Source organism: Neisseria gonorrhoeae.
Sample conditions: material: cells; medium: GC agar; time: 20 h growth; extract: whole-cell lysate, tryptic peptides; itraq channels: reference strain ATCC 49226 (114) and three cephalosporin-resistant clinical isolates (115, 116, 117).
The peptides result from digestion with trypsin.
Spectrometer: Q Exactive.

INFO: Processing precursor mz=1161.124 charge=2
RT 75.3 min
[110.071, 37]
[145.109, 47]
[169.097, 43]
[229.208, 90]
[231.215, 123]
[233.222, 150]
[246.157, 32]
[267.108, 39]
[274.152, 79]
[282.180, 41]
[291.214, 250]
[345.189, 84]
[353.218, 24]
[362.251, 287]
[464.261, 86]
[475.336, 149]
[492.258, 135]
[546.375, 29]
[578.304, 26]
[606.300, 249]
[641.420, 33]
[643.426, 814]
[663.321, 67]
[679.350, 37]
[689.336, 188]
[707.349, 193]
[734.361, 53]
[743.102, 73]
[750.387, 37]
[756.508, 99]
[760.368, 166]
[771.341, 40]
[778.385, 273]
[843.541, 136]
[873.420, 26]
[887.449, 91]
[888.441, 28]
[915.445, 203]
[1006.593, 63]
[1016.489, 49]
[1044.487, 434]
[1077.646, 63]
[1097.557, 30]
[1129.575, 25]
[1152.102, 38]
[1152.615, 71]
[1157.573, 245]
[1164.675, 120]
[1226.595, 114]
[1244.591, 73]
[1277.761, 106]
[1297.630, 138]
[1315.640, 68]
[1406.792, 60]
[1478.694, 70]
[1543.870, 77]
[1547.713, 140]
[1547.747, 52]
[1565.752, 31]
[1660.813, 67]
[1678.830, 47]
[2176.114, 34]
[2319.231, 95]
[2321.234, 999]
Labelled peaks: 291.214 [y1], 362.251 [y2], 475.336 [y3], 546.375 [y4], 643.426 [y5], 756.508 [y6], 843.541 [y7], 1077.646 [y9], 1164.675 [y10], 1277.761 [y11], 1406.792 [y12], 1543.870 [y13], 274.152 [b1], 345.189 [b2], 492.258 [b3], 606.300 [b4], 707.349 [b5], 778.385 [b6], 915.445 [b7], 1044.487 [b8], 1157.573 [b9], 1244.591 [b10], 1315.640 [b11], 1478.694 [b12], 1565.752 [b13], 1678.830 [b14], 888.441 [b15^2], 689.336 [b5-18], 760.368 [b6-18], 1226.595 [b10-18], 1297.630 [b11-18], 1547.713 [b13-18], 1660.813 [b14-18], 246.157 [a1], 464.261 [a3], 578.304 [a4], 679.350 [a5], 750.387 [a6], 887.449 [a7], 1016.489 [a8], 1129.575 [a9], 1152.615 [prec-17^2], 2321.234 [prec], 169.097 [int PA], 267.108 [int HE], 282.180 [int LPA], 353.218 [int PALA], 110.071 [immonium H], 145.109 [tag ion]
Likeliest peptide: [iTRAQ4plex]-EAFNTAHEISAYSLPALAK[iTRAQ4plex] (confidence 99%)
Matched intensity: 88% | From protein: Enoyl-[acyl-carrier-protein] reductase [NADH] (fabI, A0A1D3INF0) | Protein's organism: Neisseria gonorrhoeae | Measured neutral mass: 2320.233 Da | Order not shown by the fragments: none